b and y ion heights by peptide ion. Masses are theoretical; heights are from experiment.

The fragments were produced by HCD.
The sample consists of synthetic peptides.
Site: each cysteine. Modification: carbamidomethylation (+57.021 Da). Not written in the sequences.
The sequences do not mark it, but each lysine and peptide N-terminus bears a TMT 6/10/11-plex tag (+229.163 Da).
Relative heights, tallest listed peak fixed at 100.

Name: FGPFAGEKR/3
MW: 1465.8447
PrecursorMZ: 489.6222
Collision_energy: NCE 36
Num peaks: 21
175.119 58 y1
266.692 84 y2++
331.213 2 y3++
359.724 5 y4++
377.239 22 b1
395.243 8 y5++
434.260 100 b2
468.777 3 y6++
517.303 27 y7++
531.313 3 b3
532.377 8 y2
545.814 83 y8++
646.874 51 b8++
678.381 54 b4
718.441 9 y4
749.418 17 b5
789.478 9 y5
806.440 15 b6
935.482 33 b7
1033.599 4 y7
1090.621 11 y8

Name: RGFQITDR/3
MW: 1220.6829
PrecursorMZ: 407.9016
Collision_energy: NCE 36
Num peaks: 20
175.119 100 y1
193.639 9 b1++
196.100 1 y3++
222.150 7 b2++
290.146 11 y2
295.684 6 b3++
359.714 44 b4++
386.271 2 b1
391.194 59 y3
416.256 11 b5++
443.293 1 b2
466.779 8 b6++
504.278 34 y4
524.293 34 b7++
590.361 22 b3
632.336 9 y5
718.420 11 b4
779.405 4 y6
831.504 1 b5
836.426 11 y7

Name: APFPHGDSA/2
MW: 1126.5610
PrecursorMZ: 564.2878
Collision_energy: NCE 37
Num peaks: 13
177.087 4 y2
301.207 20 b1
390.224 12 b5++
398.260 6 b2
418.734 6 b6++
476.248 17 b7++
486.194 5 y5
519.764 4 b8++
545.328 100 b3
583.247 9 y6
642.381 3 b4
779.440 2 b5
827.368 3 y8

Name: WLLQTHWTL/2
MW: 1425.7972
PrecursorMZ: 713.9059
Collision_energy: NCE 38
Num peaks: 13
132.102 1 y1
233.150 7 y2
416.250 23 b1
419.229 3 y3
504.795 32 b6++
529.334 48 b2
556.288 5 y4
597.835 12 b7++
642.418 62 b3
648.359 10 b8++
770.476 79 b4
871.524 100 b5
1008.583 14 b6

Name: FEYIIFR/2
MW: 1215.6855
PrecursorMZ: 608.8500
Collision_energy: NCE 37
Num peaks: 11
175.119 100 y1
322.187 10 y2
377.239 10 b1
435.271 6 y3
506.281 44 b2
548.355 6 y4
669.345 99 b3
711.419 29 y5
782.429 97 b4
840.461 19 y6
895.513 42 b5

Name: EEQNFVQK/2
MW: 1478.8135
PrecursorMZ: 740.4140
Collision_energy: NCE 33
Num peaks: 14
359.213 82 b1
376.276 100 y1
488.255 83 b2
504.334 95 y2
603.403 63 y3
616.314 52 b3
730.357 62 b4
750.471 40 y4
864.514 36 y5
877.425 82 b5
976.494 73 b6
992.573 32 y6
1104.552 44 b7
1121.615 34 y7